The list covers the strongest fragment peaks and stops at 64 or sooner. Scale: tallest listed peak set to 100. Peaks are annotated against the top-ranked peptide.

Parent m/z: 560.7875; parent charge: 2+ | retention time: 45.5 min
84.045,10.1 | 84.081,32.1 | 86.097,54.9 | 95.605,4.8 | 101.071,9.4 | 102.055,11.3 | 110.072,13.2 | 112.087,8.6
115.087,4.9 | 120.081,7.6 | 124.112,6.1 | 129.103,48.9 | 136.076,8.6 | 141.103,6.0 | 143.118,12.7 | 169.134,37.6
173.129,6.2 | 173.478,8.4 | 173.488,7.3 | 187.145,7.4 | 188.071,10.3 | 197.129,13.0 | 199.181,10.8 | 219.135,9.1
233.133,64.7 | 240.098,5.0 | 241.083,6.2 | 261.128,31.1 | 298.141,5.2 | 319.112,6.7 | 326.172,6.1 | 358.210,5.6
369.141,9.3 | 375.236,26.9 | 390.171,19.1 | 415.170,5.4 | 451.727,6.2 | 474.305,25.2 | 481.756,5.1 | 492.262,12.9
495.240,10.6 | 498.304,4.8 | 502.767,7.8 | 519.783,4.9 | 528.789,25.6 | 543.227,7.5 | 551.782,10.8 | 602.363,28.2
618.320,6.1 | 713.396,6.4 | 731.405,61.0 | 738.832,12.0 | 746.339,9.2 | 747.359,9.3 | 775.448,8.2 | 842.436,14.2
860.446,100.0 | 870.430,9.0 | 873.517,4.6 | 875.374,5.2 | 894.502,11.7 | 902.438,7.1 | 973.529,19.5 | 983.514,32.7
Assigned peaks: 860.446: y7 | 233.133: a2 | 731.405: y6 | 86.097: immonium L/I | 261.128: b2 | 602.363: y5 | 375.236: y3 | 528.789: parent-CH4SO++ | 474.305: y4 | 973.529: y8 | 390.171: b3 | 842.436: y7-H2O | 197.129: b2-CH4SO | 102.055: immonium E | 551.782: parent-H2O++ | 495.240: b8++ | 84.045: immonium E-H2O | 101.071: immonium Q | 746.339: b6 | 219.135: y2 | 112.087: immonium R-NH3 | 902.438: b7 | 713.396: y6-H2O | 451.727: b7++ | 326.172: b3-CH4SO | 358.210: y3-NH3
Best candidate: M[+15.9949]LEEQVRSL (0.99)
Modified residues: oxidation on M1 | Chemical formula: C46H81N13O17S | Explained intensity: 59% | Cleavages seen: 8 of 8 | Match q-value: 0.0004 | Protein match: Transcription factor AP-4 (TFAP4, Q01664) | Location: 171-179

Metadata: organism=Homo sapiens. Conditions of this sample: run type: fraction series; strain: SK-N-MC expressing HLA-A*02:01; material: cells; health: Ewing sarcoma; treatment: interferon gamma; dose: 100 IU/mL; time: 24 h; extract: HLA class I peptides (bb7.2 immunoprecipitation); fraction: 7. The spectra come from peptides that were not subjected to protease digestion. Tandem mass spectra were obtained on Orbitrap Fusion by means of HCD fragmentation.